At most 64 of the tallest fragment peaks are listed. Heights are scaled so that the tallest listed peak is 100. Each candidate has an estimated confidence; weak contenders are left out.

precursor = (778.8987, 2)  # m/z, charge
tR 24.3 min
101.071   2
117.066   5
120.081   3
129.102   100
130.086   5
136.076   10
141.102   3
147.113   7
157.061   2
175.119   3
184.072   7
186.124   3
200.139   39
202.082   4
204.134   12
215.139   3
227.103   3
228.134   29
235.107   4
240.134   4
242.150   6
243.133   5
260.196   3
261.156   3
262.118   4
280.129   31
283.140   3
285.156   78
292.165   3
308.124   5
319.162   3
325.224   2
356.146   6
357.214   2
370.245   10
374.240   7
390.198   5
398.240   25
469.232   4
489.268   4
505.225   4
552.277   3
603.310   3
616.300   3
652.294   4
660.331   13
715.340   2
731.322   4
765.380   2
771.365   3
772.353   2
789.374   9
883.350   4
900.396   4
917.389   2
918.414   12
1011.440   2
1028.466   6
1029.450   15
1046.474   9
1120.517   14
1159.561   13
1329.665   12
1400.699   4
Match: [+57.0215]-VAGLIQEEGNDNLK
Conf.: 90%
Elemental formula: C65H109N19O25
Bond coverage: 13 of 13
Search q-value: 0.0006
Observed mass: 1555.783 Da
Explained peaks:
- immonium Q, 101.071
- a1, 129.102
- y1-NH3, 130.086
- y1, 147.113
- a2, 200.139
- b2, 228.134
- IQ internal, 242.150
- y2, 260.196
- b3, 285.156
- y3-NH3, 357.214
- a4, 370.245
- y3, 374.240
- b4, 398.240
- y4, 489.268
- y5, 603.310
- y6, 660.331
- y7-H2O, 771.365
- y7-NH3, 772.353
- y7, 789.374
- y8, 918.414
- y9-H2O, 1028.466
- y9-NH3, 1029.450
- y9, 1046.474
- y10, 1159.561
- y12, 1329.665
- y13, 1400.699

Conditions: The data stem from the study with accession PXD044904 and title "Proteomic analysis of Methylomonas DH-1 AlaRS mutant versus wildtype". The sample was taken from Methylomonas sp. The study asks why a single-point mutation (L219M) in alanyl-tRNA synthetase raises lactate tolerance in the methanotroph Methylomonas sp. DH-1. Whole-cell proteomes of strains carrying wild-type AlaRS or AlaRS L219M were compared under normal growth and lactate stress. The sample: strain: DH-1; material: cells; medium: nitrate mineral salts medium with 20% methane. Digestion protease: trypsin. Data were collected with HCD fragmentation on Q Exactive Plus.